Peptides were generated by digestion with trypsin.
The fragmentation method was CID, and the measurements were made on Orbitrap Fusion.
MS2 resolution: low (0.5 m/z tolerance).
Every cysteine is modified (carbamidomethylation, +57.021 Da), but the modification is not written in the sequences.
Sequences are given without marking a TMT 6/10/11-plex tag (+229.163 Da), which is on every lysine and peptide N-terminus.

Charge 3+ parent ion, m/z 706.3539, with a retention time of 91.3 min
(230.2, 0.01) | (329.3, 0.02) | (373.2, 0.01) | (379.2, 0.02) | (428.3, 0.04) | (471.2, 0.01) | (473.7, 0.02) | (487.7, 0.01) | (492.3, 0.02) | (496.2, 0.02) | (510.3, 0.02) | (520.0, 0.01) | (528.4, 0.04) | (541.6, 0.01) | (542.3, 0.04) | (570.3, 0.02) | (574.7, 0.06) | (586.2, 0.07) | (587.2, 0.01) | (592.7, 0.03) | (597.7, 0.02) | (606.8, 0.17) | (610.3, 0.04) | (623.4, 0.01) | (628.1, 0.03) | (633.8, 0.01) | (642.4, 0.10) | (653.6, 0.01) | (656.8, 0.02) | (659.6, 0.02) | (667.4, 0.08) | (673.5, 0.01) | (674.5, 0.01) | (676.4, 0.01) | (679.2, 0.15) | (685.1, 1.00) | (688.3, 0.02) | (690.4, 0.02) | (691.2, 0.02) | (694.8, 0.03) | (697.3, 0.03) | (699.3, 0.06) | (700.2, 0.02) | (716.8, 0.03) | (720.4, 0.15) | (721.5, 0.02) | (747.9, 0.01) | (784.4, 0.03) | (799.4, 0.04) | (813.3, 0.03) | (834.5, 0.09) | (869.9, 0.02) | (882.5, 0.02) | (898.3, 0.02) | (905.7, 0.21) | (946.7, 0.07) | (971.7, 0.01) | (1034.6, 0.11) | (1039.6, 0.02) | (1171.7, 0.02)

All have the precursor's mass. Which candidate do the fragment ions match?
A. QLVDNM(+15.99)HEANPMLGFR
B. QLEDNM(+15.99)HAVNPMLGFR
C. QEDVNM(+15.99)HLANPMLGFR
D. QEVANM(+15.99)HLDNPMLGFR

Candidate A, QLVDNM(+15.99)HEANPMLGFR.

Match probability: 0.99
Peak annotations: y3 379.2, b8²⁺ 606.8, b9²⁺ 642.4, b4-H2O 667.4, y6 720.4, y6+i 721.5, b5 799.4, b12²⁺ 813.3, y7 834.5, b13²⁺ 869.9, y8 905.7, b6 946.7, y9 1034.6, y10 1171.7